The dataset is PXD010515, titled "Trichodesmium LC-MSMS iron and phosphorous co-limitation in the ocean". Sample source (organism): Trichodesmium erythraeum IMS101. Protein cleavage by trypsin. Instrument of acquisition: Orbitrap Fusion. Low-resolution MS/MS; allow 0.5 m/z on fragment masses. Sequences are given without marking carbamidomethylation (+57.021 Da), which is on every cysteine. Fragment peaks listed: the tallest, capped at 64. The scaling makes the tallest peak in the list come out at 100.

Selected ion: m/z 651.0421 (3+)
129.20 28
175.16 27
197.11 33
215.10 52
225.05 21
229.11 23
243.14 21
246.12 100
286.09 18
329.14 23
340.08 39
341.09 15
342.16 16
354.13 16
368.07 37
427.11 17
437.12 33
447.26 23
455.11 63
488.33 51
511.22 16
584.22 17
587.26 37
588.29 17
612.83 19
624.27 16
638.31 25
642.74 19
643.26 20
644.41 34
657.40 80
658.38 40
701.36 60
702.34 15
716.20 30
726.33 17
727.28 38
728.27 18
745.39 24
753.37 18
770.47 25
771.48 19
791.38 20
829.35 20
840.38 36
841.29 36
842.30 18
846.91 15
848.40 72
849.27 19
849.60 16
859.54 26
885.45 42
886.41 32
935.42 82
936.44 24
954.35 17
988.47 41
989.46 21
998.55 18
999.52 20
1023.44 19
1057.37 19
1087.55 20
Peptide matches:
  NPEEKEIIIDLPLATKK (secure)
Modifications: none | Chemical formula: C88H151N21O28 | Precursor error: +0.4 ppm | Intensity explained: 19% | Source protein: Photosystem I reaction center subunit III (Tery_1634, Q115B4) | Measured neutral mass: 1950.104 Da
Ion assignments: y4 (447.26), y6 (657.40), y7 (770.47), y8 (885.45), y9 (998.55), y11^2 (612.83), b6 (727.28), b7 (840.38), b13^2 or y7-17 (753.37), y6 iso1 (658.38), b6 iso1 (728.27)